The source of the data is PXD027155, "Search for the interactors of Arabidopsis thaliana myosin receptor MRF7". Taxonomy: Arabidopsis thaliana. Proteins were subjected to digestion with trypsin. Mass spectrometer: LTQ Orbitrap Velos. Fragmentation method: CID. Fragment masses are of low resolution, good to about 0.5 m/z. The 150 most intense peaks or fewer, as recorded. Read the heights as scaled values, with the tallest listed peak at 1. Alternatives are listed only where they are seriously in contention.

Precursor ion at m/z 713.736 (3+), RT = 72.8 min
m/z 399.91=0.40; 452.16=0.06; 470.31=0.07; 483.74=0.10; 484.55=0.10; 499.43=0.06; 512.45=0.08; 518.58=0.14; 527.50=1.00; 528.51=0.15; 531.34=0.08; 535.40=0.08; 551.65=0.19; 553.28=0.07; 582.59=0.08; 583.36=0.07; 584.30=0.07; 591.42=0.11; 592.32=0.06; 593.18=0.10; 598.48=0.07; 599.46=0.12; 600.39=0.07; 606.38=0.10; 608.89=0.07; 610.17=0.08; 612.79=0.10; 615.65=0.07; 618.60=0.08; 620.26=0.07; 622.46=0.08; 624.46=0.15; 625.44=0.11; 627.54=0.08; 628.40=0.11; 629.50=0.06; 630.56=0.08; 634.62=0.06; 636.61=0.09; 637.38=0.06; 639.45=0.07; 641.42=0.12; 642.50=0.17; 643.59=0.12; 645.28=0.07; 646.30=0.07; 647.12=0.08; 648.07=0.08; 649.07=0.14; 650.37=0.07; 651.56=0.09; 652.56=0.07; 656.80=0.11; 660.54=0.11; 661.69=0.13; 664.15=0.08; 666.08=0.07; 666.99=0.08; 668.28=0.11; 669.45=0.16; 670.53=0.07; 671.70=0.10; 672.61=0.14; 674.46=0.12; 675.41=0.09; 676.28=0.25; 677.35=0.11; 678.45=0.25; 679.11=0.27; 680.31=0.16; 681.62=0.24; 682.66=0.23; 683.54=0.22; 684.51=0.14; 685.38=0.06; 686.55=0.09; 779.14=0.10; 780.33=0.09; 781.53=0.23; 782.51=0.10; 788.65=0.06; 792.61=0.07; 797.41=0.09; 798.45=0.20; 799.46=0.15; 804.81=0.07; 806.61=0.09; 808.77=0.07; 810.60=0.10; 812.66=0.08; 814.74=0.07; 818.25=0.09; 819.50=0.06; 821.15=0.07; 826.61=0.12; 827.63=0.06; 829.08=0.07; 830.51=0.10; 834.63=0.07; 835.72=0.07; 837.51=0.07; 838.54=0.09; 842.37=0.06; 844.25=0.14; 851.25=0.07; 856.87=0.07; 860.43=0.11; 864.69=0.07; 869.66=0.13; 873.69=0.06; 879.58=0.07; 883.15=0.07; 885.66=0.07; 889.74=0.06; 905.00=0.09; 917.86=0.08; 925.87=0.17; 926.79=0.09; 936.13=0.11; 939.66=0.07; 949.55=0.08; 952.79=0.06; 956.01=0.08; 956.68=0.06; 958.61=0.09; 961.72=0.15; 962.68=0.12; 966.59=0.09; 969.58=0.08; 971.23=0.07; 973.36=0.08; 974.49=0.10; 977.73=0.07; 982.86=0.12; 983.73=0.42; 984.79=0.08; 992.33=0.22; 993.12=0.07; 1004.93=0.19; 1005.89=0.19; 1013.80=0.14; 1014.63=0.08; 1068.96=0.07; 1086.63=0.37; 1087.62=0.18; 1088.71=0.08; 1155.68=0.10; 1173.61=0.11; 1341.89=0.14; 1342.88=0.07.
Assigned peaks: 531.34 [y4+]; 798.45 [y7+]; 399.91 [y7++]; 869.66 [y8+]; 966.59 [y9+]; 527.50 [y10++]; 826.61 [y15++]; 1013.80 [y19++]; 1086.63 [b10+]; 1173.61 [b11+]; 671.70 [b13++]; 905.00 [b18++]; 1087.62 [b10+ iso1]
Call: ISASESRLIESPAPGIISRR
Conf.: secure, 99%
Mods: none | Chemical formula: C91H159N29O30 | Share of listed intensity explained: 18% | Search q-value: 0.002 | Source protein: ATP synthase subunit alpha, chloroplastic (atpA, P56757) | Location: 122-141 | Species: Arabidopsis thaliana | Stretches of unproven order: S2-E5, S6-E10, P14-I16, I17-S18